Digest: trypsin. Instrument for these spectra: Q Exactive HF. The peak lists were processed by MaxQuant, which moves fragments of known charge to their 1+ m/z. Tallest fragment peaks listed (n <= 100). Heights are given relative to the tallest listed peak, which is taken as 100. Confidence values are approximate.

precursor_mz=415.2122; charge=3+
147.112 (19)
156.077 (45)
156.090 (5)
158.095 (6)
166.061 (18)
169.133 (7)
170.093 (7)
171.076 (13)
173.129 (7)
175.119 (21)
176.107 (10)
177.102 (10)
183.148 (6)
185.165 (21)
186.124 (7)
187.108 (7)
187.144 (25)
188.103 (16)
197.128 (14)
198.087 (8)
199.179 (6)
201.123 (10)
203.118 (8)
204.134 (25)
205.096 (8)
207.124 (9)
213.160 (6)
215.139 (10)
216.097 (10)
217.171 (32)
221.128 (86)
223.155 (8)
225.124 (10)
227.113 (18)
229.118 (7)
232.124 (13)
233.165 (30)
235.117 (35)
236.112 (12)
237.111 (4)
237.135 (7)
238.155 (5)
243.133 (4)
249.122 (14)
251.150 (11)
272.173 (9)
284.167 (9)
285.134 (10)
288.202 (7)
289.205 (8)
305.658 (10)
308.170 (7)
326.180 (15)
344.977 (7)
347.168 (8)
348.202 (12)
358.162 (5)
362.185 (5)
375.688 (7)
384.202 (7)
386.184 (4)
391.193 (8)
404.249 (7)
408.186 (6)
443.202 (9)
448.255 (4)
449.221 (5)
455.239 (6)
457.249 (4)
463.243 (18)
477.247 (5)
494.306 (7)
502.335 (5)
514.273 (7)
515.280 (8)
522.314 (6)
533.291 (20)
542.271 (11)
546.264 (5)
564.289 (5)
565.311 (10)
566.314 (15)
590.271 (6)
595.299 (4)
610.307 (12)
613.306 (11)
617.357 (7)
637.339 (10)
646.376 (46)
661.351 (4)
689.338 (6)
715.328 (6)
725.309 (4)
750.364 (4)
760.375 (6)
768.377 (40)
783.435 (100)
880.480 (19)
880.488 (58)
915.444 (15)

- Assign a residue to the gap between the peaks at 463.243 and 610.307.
  Here the gap is 147.064, a match for phenylalanine (F) with its residue mass of 147.068.

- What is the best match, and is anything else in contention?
  NTLFGTFHVAH (99%)

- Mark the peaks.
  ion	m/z
y1	156.077
y7	768.377
y2	227.113
y4	463.243
a2	188.103
y3	326.180
y8	915.444
y4^2	232.124
y5	610.307
y5^2	305.658
b2	216.097
b2-H2O	198.087
y7-H2O^2	375.688
y3-H2O	308.170
y8-H2O^2	449.221
y7-H2O	750.364

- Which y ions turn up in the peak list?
  y1, y2, y3, y4, y5, y7 and y8.